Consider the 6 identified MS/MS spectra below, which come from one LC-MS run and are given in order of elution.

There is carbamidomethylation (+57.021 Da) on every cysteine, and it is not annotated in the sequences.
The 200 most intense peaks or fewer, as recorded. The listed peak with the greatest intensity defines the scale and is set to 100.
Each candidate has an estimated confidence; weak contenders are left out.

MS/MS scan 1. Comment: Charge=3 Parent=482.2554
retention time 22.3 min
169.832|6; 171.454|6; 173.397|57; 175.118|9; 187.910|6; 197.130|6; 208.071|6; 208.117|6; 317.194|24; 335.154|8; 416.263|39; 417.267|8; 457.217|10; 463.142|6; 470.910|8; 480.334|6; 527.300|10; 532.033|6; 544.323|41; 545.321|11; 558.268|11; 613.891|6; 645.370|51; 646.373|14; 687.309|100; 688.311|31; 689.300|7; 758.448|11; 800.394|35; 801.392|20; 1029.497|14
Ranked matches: {"ARNDTEITQVAAR": 0.99}
PTMs: none
Calculated mass: 1443.7430 Da
Precursor mass error: +0.9 ppm
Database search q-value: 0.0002
From protein: Enolase (eno, A0A0D8FVC8)
Measured neutral mass: 1443.744 Da
Peak identities: y1 (175.12); y3 (317.19); y4 (416.26); y5 (544.32); y6 (645.37); y7 (758.45); b4 (457.22); b5 (558.27); b6 (687.31); b7 (800.39); b9 (1029.50); y5-17 (527.30); b6-18^2+ (335.15); y4 iso1 (417.27); y6 iso1 (646.37); b6 iso1 (688.31); b7 iso1 (801.39)

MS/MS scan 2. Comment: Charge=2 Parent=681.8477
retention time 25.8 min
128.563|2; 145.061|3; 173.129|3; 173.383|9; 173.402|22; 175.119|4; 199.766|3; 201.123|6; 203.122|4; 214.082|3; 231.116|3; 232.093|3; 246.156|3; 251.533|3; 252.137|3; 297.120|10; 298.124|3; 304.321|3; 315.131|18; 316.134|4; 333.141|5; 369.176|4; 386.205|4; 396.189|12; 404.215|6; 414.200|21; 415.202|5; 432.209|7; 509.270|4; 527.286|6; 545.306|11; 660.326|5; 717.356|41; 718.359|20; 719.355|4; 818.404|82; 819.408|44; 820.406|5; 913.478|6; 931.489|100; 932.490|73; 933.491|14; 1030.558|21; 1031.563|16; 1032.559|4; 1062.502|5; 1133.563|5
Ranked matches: {"SGSTVLTGDEAVAR": 0.99}
PTMs: none
Calculated mass: 1361.6787 Da
Precursor mass error: +1.6 ppm
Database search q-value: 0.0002
From protein: Chromosome partition protein Smc (smc3, A0A0D8FR47)
Measured neutral mass: 1361.681 Da
Peak identities: y1 (175.12); y2 (246.16); y5 (545.31); y6 (660.33); y7 (717.36); y9 (931.49); y10 (1030.56); b2 (145.06); b3 (232.09); b4 (333.14); b5 (432.21); y9-18 (913.48); b3-18 (214.08); b4-18 (315.13); b5-18 (414.20); b6-18 (527.29); a5 (404.22); internal TV-28 (173.13); internal TV (201.12); b4-18 iso1 (316.13); b5-18 iso1 (415.20); y7 iso1 (718.36); y9 iso1 (932.49); y9 iso2 (933.49); y10 iso1 (1031.56); y10 iso2 (1032.56)

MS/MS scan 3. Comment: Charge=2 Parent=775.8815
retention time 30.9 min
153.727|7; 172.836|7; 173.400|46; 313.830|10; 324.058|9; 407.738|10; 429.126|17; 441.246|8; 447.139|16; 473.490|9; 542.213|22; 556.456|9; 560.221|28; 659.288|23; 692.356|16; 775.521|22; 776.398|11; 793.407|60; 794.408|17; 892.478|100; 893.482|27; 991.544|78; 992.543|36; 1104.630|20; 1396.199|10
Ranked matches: {"DDDTLVVTTTSVER": 0.90}
PTMs: none
Calculated mass: 1549.7471 Da
Precursor mass error: +0.8 ppm
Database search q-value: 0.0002
From protein: SEC-C motif protein (FEAC_18260, A0A0D8FU32)
Measured neutral mass: 1549.748 Da
Peak identities: y6 (692.36); y7 (793.41); y8 (892.48); y9 (991.54); y10 (1104.63); b4 (447.14); b5 (560.22); b6 (659.29); b4-18 (429.13); b5-18 (542.21); y7 iso1 (794.41); y8 iso1 (893.48); y9 iso1 (992.54)

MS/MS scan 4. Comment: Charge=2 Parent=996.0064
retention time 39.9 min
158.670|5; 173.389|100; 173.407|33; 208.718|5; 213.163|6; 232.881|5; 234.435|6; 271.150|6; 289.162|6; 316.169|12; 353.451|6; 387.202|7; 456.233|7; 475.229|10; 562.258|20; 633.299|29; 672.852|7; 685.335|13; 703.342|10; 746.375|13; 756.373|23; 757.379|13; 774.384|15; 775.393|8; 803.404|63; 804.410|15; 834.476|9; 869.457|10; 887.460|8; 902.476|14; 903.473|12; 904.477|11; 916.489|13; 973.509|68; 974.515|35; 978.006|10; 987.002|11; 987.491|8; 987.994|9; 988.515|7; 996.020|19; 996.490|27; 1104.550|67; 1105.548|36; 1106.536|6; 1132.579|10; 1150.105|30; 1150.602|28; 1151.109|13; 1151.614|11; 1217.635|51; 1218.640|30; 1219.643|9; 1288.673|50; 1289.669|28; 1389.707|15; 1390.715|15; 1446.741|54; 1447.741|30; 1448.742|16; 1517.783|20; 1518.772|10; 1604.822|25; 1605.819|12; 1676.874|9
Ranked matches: {"AIMASAGTAIMGIGIASGENR": 0.99}
PTMs: none
Calculated mass: 1989.9976 Da
Precursor mass error: +0.3 ppm
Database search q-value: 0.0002
From protein: Cell division protein FtsZ (ftsZ, A0A0D8FTN2)
Measured neutral mass: 1989.998 Da
Peak identities: y2 (289.16); y4 (475.23); y5 (562.26); y6 (633.30); y7 (746.38); y8 (803.40); y9 (916.49); y10 (973.51); y11 (1104.55); y12 (1217.64); y13 (1288.67); y14 (1389.71); y15 (1446.74); y16 (1517.78); y17 (1604.82); b3 (316.17); b4 (387.20); b8 (703.34); b9 (774.38); b10 (887.46); y2-18 (271.15); b5-18 (456.23); b8-18 (685.34); b9-18 (756.37); b10-18 (869.46); prec-18^2+ (987.00); prec-17^2+ (987.49); b9-18 iso1 (757.38); b9 iso1 (775.39); y8 iso1 (804.41); y10 iso1 (974.52); prec-17^2+ iso1 (987.99); y11 iso1 (1105.55); y12 iso1 (1218.64); y12 iso2 (1219.64); y13 iso1 (1289.67); y14 iso1 (1390.72); y15 iso1 (1447.74); y15 iso2 (1448.74); y17 iso1 (1605.82)

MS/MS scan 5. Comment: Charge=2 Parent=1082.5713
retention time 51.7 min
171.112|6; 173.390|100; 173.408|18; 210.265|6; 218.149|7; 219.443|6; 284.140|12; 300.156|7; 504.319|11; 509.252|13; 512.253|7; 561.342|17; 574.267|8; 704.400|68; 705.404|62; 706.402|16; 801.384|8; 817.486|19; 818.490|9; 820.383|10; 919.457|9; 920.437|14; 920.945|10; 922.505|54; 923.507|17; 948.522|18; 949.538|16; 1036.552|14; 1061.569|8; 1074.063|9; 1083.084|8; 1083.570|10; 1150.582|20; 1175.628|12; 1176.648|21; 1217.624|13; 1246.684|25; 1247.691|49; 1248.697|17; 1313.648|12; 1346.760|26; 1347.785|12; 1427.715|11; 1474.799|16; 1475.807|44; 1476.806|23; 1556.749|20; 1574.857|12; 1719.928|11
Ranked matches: {"VAEFGSVEVANLMIPELFAK": 0.90}
PTMs: none
Calculated mass: 2163.1286 Da
Precursor mass error: -0.2 ppm
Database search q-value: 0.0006
From protein: Anthranilate synthase component 1 (trpE, A0A0D8FUL2)
Measured neutral mass: 2163.128 Da
Peak identities: y2 (218.15); y6 (704.40); y7 (817.49); y8 (948.52); y11 (1246.68); y13 (1474.80); b2 (171.11); b3 (300.16); b8-18 (801.38); prec-17^2+ (1074.06); y6 iso1 (705.40); y6 iso2 (706.40); y7 iso1 (818.49)

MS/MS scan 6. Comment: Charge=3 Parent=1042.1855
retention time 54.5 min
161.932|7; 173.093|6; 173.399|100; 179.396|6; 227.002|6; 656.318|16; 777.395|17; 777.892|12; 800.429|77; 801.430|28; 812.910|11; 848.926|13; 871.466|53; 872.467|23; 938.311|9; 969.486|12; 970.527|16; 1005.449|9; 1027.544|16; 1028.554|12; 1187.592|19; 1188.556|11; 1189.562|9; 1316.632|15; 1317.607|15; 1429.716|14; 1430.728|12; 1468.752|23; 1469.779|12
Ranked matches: {"IDAGDIAPTNLACAVAAALECGVAPEALQSR": 0.90}
PTMs: only the fixed ones
Calculated mass: 3123.5329 Da
Precursor mass error: +0.6 ppm
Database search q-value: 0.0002
From protein: UDP-N-acetylmuramoyl-tripeptide--D-alanyl-D-alanine ligase (murF, A0A0D8FU40)
Measured neutral mass: 3123.535 Da
Peak identities: y7 (800.43); y8 (871.47); y9 (970.53); y10 (1027.54); y11 (1187.59); y12 (1316.63); y13 (1429.72); b7 (656.32); y15-18^2+ (777.40); y16-18^2+ (812.91); y15-18^2+ iso1 (777.89); y7 iso1 (801.43); y8 iso1 (872.47); y10 iso1 (1028.55); y13 iso1 (1430.73)

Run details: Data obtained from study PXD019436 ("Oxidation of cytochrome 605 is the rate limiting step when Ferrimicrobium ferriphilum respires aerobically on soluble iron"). The biological source of the sample is Ferrimicrobium acidiphilum DSM 19497. Proteolytic enzyme: trypsin. MS/MS on Orbitrap Fusion, fragmentation by HCD.